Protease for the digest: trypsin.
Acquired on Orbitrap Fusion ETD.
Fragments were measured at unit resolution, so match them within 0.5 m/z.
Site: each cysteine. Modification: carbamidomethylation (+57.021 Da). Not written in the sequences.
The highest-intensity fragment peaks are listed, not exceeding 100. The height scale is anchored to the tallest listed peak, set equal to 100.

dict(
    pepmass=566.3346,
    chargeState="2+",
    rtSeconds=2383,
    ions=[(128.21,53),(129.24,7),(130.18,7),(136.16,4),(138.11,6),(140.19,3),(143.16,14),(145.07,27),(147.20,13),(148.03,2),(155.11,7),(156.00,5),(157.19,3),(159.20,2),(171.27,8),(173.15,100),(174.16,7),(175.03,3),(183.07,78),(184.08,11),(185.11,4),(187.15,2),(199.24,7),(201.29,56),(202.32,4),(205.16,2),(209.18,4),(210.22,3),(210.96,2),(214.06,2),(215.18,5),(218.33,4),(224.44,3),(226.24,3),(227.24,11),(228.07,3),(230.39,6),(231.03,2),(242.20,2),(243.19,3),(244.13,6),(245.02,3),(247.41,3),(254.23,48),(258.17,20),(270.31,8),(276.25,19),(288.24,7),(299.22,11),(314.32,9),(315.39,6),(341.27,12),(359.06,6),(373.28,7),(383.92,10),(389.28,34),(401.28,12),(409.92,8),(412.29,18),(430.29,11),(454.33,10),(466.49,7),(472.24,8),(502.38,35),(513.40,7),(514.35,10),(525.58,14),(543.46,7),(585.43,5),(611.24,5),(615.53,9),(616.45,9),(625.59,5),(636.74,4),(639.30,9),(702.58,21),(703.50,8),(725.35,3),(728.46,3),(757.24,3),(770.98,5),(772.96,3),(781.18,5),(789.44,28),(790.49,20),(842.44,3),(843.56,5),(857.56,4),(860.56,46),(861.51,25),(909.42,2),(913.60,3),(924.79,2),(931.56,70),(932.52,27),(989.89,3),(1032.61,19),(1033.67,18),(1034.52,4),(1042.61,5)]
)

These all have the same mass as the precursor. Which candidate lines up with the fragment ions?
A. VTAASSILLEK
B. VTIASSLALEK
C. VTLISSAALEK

Answer: A

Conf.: secure, 99%
Peaks accounted for:
173.15,a2
183.07,b2-H2O
931.56,y9
201.29,b2
254.23,b3-H2O
860.56,y8
502.38,y4
389.28,y3
789.44,y7
932.52,y9 M+1
861.51,y8 M+1
702.58,y6
258.17,y2-H2O
1032.61,y10
276.25,y2
412.29,b5-H2O
147.20,y1
299.22,y5-H2O++
430.29,b5
615.53,y5
703.50,y6 M+1
130.18,y1-NH3
244.13,a3
843.56,y8-NH3
913.60,y9-H2O